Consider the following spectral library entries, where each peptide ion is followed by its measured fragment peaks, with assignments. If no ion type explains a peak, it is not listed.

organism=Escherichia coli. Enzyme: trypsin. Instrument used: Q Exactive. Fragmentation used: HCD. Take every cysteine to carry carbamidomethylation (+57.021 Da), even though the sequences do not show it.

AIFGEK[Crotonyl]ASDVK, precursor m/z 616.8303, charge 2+
mz:120.081 int:832 Imm-F, mz:129.103 int:96 y1-H2O, mz:130.086 int:76 y1-NH3
mz:147.113 int:195 y1, mz:157.134 int:1000 a2, mz:177.102 int:45 FG-CO internal
mz:185.129 int:365 b2, mz:187.072 int:14 GE internal, mz:205.097 int:101 FG internal
mz:228.170 int:38 y2-H2O, mz:246.181 int:326 y2, mz:268.165 int:34 K[Crotonyl]A internal
mz:274.104 int:18 ASD internal, mz:308.160 int:51 EK[Crotonyl]-H2O internal, mz:326.172 int:49 EK[Crotonyl] internal
mz:334.139 int:54 FGE internal, mz:361.207 int:44 y3, mz:365.182 int:48 GEK[Crotonyl]-H2O internal
mz:373.171 int:13 ASDV internal, mz:379.198 int:35 EK[Crotonyl]A-H2O internal, mz:383.193 int:127 GEK[Crotonyl] internal
mz:397.209 int:11 EK[Crotonyl]A internal, mz:413.719 int:12 y7-H2O(2+), mz:448.240 int:179 y4
mz:454.227 int:64 GEK[Crotonyl]A internal, mz:470.226 int:97 K[Crotonyl]ASD internal, mz:515.764 int:14 y9-H2O(2+)
mz:519.278 int:278 y5, mz:524.768 int:137 y9(2+), mz:530.261 int:82 FGEK[Crotonyl] internal
mz:715.398 int:211 y6, mz:844.443 int:104 y7, mz:883.455 int:17 y8-H2O
mz:884.434 int:12 y8-NH3, mz:901.463 int:494 y8, mz:1030.511 int:10 y9-H2O
mz:1048.530 int:379 y9
Assignment confidence: almost certain, 99%

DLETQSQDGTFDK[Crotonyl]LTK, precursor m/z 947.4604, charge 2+
mz:101.071 int:144 Imm-Q, mz:102.055 int:84 Imm-E, mz:129.102 int:111 y1-H2O
mz:130.087 int:94 y1-NH3, mz:147.113 int:188 y1, mz:198.088 int:51 QS-H2O internal
mz:201.124 int:1000 a2, mz:212.104 int:73 TQ-H2O internal, mz:213.087 int:247 ET-H2O internal
mz:215.140 int:31 LT internal, mz:216.098 int:93 QS internal, mz:229.118 int:796 b2
mz:230.114 int:316 TQ internal, mz:230.151 int:45 y2-H2O, mz:231.098 int:81 ET internal
mz:243.133 int:59 LE internal, mz:244.094 int:32 QD internal, mz:248.161 int:319 y2
mz:299.135 int:40 TQS-H2O internal, mz:312.155 int:61 DK[Crotonyl] internal, mz:317.146 int:83 TQS internal
mz:330.166 int:44 a3, mz:340.151 int:37 b3-H2O, mz:358.161 int:411 b3
mz:361.244 int:172 y3, mz:441.199 int:156 b4-H2O, mz:445.206 int:34 TQSQ internal
mz:459.211 int:195 b4, mz:557.366 int:339 y4, mz:569.257 int:98 b5-H2O
mz:587.270 int:39 b5, mz:601.808 int:35 y10-H2O(2+), mz:645.321 int:269 y11-H2O(2+)
mz:656.284 int:49 b6-H2O, mz:672.395 int:184 y5, mz:674.294 int:56 b6
mz:709.351 int:39 y12-H2O(2+), mz:819.465 int:149 y6, mz:920.509 int:112 y7
mz:977.528 int:345 y8, mz:1074.551 int:83 y9-H2O, mz:1075.548 int:88 y9-H2O+i
mz:1092.558 int:682 y9, mz:1202.602 int:64 y10-H2O, mz:1203.594 int:198 y10-NH3
mz:1220.623 int:96 y10, mz:1289.635 int:85 y11-H2O, mz:1307.649 int:473 y11
mz:1418.680 int:116 y12-NH3, mz:1435.709 int:52 y12, mz:1536.767 int:58 y13
mz:1537.763 int:60 y13+i
Assignment confidence: almost certain, 99%

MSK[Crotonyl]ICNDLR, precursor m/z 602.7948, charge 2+
mz:104.053 int:323 Imm-M, mz:158.094 int:33 y1-NH3, mz:175.119 int:266 y1
mz:191.085 int:195 a2, mz:219.080 int:32 b2, mz:266.150 int:29 SK[Crotonyl]-H2O internal
mz:271.177 int:24 y2-NH3, mz:274.121 int:22 IC internal, mz:282.217 int:216 K[Crotonyl]I-CO internal
mz:284.161 int:239 SK[Crotonyl] internal, mz:288.203 int:921 y2, mz:310.212 int:34 K[Crotonyl]I internal
mz:390.107 int:69 CND internal, mz:397.192 int:532 b3-H2O, mz:397.243 int:68 SK[Crotonyl]I internal
mz:403.229 int:77 y3, mz:415.201 int:267 b3, mz:493.759 int:69 y7(2+)
mz:503.194 int:62 ICND internal, mz:517.274 int:172 y4, mz:528.274 int:19 y8-H2O(2+)
mz:537.272 int:30 y8(2+), mz:660.272 int:78 y5-NH3, mz:677.305 int:1000 y5
mz:773.365 int:31 y6-NH3, mz:790.389 int:981 y6, mz:986.507 int:325 y7
mz:1055.539 int:29 y8-H2O, mz:1073.541 int:315 y8
Assignment confidence: almost certain, 99%